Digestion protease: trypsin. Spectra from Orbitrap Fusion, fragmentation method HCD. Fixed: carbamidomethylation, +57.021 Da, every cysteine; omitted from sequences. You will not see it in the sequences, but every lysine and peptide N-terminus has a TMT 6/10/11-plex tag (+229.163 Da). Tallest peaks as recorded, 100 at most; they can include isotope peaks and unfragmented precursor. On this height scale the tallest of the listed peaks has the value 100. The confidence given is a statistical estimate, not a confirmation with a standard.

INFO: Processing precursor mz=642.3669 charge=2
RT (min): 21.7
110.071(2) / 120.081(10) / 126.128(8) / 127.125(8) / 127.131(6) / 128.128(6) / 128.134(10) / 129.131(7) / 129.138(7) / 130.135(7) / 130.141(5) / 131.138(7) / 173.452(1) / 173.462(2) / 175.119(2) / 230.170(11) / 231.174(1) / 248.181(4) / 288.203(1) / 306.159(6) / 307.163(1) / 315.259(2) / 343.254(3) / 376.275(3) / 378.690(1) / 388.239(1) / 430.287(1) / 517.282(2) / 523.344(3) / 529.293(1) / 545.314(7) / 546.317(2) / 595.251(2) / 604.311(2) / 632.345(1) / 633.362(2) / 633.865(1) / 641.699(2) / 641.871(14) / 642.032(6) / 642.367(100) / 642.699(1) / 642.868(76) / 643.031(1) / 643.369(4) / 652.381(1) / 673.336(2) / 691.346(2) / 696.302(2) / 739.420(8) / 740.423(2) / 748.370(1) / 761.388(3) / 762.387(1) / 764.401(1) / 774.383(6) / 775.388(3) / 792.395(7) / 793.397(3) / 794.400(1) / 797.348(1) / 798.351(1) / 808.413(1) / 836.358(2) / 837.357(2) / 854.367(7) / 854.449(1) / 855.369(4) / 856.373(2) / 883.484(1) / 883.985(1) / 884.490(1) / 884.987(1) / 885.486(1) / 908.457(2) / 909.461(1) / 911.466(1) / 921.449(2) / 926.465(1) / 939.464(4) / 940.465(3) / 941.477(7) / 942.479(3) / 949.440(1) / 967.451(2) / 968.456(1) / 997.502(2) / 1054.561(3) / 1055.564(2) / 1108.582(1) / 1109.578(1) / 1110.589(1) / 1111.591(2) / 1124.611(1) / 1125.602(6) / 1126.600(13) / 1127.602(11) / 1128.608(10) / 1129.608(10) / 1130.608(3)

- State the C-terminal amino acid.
  K, that is, lysine.

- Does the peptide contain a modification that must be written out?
  No, nothing to report.

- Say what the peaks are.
  120.081 -> immonium F; 126.128 -> tag reporter; 127.125 -> tag reporter; 127.131 -> tag reporter; 128.128 -> tag reporter; 128.134 -> tag reporter; 129.131 -> tag reporter; 129.138 -> tag reporter; 130.135 -> tag reporter; 130.141 -> tag reporter; 131.138 -> tag reporter; 230.170 -> cleaved tag; 231.174 -> cleaved tag 13C; 315.259 -> a_1; 343.254 -> b_1; 376.275 -> y_1; 430.287 -> b_2; 523.344 -> y_2; 545.314 -> b_3; 546.317 -> b_3 13C; 632.345 -> b_4; 633.362 -> precursor-H2O++; 633.865 -> precursor-H2O++ 13C; 642.367 -> precursor++; 642.868 -> precursor++ 13C; 643.369 -> precursor++ 13C2; 652.381 -> y_3; 739.420 -> y_4; 740.423 -> y_4 13C; 761.388 -> b_5; 762.387 -> b_5 13C; 854.449 -> y_5; 908.457 -> b_6; 909.461 -> b_6 13C; 941.477 -> y_6; 942.479 -> y_6 13C

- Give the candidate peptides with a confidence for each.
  {"LSDSEFK": "almost certain, 99%"}

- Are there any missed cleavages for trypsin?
  No.